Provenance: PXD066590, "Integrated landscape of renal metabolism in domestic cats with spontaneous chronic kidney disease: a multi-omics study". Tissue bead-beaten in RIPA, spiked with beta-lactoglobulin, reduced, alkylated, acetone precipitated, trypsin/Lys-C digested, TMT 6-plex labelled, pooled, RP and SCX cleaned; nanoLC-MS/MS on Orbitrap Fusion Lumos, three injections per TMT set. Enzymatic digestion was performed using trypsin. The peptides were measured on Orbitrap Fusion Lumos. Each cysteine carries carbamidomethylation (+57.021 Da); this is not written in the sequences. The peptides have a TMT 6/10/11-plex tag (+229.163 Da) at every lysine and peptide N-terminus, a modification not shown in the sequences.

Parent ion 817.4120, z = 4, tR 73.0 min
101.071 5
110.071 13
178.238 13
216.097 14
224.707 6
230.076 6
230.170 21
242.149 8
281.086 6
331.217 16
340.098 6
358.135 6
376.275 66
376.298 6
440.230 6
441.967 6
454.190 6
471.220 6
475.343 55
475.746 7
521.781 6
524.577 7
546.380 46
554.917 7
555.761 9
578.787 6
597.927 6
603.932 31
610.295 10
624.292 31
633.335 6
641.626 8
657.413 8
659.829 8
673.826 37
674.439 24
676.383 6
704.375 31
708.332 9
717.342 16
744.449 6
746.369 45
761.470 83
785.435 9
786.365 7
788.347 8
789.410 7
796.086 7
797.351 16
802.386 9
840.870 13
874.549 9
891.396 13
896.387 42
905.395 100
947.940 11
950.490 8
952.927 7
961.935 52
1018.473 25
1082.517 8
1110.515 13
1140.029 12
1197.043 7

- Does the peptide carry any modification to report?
  Modifications to report: none.

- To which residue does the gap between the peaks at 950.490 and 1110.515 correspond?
  Taking the difference yields 160.025, in agreement with cysteine (C) with carbamidomethylation, residue mass 160.031.

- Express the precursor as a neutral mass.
  3265.619 Da, i.e. (m/z − 1.00728) × 4.

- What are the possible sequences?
  1. TPHAENACHVSCSELLQDNISQAVK | 0.99

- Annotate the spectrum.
  905.395 b14^2+, 761.470 y5, 376.275 y1, 475.343 y2, 961.935 b15^2+, 546.380 y3, 896.387 b14-H2O^2+, 673.826 b10^2+, 603.932 b14^3+, 624.292 b9^2+, 1018.473 b16^2+, 674.439 y4, 230.170 tag ion, 331.217 b1, 797.351 b12^2+, 717.342 b11^2+, 216.097 internal-SQ, 1110.515 b8, 840.870 b13^2+, 110.071 Imm-H, 1140.029 b18^2+, 874.549 y6, 785.435 y12-NH3^2+, 555.761 b8^2+, 708.332 b11-H2O^2+, 657.413 y4-NH3, 641.626 b15^3+, 950.490 b7, 242.149 internal-LQ, 1082.517 a8, 788.347 b12-H2O^2+, 1197.043 b19^2+, 952.927 b15-H2O^2+, 475.746 b7^2+, 230.076 internal-DN, 440.230 b6^2+, 744.449 y5-NH3, 471.220 internal-LQDN, 358.135 internal-QDN, 101.071 Imm-Q

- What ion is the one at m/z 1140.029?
  The signal at m/z 1140.029 is annotated b18^2+: the first 18 residues (TPHAENACHVSCSELLQD), charge 2+.

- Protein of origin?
  lysozyme (A9NJ73), residues 66 to 90; the same sequence is also encoded elsewhere (other genes: 1).